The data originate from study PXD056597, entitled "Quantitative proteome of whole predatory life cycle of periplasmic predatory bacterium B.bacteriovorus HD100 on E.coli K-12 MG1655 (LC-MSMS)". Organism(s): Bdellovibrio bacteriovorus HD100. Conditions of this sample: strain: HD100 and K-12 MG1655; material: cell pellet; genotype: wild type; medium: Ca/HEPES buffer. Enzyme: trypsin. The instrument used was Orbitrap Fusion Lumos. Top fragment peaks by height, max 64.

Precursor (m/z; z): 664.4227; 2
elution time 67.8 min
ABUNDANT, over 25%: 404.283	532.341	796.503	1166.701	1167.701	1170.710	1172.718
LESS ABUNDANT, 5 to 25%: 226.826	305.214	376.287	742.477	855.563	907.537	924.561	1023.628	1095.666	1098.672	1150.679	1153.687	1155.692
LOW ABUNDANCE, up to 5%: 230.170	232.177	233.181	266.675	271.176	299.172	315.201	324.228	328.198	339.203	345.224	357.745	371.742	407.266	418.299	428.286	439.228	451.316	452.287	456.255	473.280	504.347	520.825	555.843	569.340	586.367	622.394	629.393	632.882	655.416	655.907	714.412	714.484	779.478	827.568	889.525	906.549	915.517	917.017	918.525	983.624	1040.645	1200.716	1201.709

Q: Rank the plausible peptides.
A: [TMTpro]-VQPIIQGLR [0.99]

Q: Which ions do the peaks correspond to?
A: 271.176 y(2)-NH3; 299.172 internal-IQG; 305.214 cleaved tag; 324.228 internal-PII; 328.198 y(3)-NH3; 339.203 internal-QPI; 345.224 y(3); 376.287 a(1); 404.283 b(1); 452.287 internal-QPII; 456.255 y(4)-NH3; 473.280 y(4); 504.347 a(2); 532.341 b(2); 569.340 y(5)-NH3; 586.367 y(5); 622.394 internal-PIIQGL; 629.393 b(3); 655.416 parent-H2O++; 655.907 parent-NH3++; 714.484 a(4); 742.477 b(4); 779.478 y(7)-NH3; 796.503 y(7); 827.568 a(5); 855.563 b(5); 907.537 y(8)-NH3; 924.561 y(8); 983.624 b(6); 1040.645 b(7)

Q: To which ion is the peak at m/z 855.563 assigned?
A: The identity of the m/z 855.563 peak is b(5): the first 5 residues (VQPII), charge 1+.